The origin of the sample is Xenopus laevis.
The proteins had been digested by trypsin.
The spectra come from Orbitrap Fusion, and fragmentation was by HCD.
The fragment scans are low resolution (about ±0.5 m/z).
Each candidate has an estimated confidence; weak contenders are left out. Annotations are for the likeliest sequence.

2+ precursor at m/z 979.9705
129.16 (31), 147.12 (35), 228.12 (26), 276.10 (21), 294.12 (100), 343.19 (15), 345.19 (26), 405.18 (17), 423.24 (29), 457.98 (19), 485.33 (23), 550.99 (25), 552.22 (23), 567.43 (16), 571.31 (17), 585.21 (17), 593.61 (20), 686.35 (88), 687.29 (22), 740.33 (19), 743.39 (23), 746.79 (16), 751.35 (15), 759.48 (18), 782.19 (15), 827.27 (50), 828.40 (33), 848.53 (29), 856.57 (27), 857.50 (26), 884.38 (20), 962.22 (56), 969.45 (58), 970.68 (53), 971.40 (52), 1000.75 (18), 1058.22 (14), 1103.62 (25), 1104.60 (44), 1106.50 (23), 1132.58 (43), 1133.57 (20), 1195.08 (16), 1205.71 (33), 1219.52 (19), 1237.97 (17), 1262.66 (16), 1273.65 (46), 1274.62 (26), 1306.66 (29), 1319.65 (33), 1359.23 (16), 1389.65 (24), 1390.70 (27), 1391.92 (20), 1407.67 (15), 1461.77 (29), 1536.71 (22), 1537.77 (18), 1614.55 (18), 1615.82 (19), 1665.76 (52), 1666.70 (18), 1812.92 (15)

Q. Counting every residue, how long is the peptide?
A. 17 residues in total.

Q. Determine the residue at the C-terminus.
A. That is lysine (K).

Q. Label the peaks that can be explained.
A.
147.12,y1 +K
294.12,y2 +F
423.24,y3 +E
827.27,y7
1103.62,y9 +IY
1273.65,y11 +AV
759.48,y13 2+ +ED
345.19,b3 +TSR
571.31,b5 +PE
686.35,b6 +D
856.57,b8 +AV
969.45,b9 +I
485.33,b9 2+
1132.58,b10 +Y
1219.52,b11 +S
1306.66,b12 +S
1407.67,b13 +T
1536.71,b14 +E
1665.76,b15 +E
1812.92,b16 +F
129.16,y1-H2O
276.10,y2-H2O
405.18,y3-H2O
1389.65,b13-H2O
1390.70,b13-NH3
1104.60,a10
740.33,y6 or b7-NH3
971.40,precursor-H2O 2+
687.29,b6 13C
828.40,y7 13C
1133.57,b10 13C
1274.62,y11 13C
1537.77,b14 13C
1666.70,b15 13C

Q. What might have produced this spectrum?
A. TSRPEDAVIYSSTEEFK - 0.99

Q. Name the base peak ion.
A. m/z 294.12, ion y2, the last 2 residues (FK), charge 1+.

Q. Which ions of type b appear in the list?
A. b3, b5, b6, b8, b9, b10, b11, b12, b13, b14, b15 and b16.

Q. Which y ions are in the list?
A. y1, y2, y3, y7, y9, y11 and y13.